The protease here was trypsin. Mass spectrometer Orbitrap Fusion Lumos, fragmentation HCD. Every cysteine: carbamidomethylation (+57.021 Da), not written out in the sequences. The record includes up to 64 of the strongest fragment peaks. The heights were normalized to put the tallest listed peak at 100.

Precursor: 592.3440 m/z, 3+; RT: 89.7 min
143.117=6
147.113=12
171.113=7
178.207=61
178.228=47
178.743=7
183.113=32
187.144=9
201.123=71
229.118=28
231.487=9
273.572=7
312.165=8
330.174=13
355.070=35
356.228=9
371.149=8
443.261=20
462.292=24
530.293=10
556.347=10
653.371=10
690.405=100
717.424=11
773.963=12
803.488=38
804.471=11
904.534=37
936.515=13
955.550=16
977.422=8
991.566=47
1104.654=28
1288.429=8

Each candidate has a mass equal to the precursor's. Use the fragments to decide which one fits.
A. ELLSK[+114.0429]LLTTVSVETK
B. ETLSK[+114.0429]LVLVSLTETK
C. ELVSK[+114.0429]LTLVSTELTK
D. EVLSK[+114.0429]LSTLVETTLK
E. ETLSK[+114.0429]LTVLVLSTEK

The peptide is EVLSK[+114.0429]LSTLVETTLK (D).

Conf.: 99%
Annotated peaks:
147.113	y1
462.292	y4
690.405	y6
803.488	y7
904.534	y8
991.566	y9
1104.654	y10
717.424	y12++
773.963	y13++
229.118	b2
201.123	a2
356.228	internal K[+114.0429]L
443.261	internal LSK[+114.0429]
530.293	internal SK[+114.0429]LS
556.347	internal LSK[+114.0429]L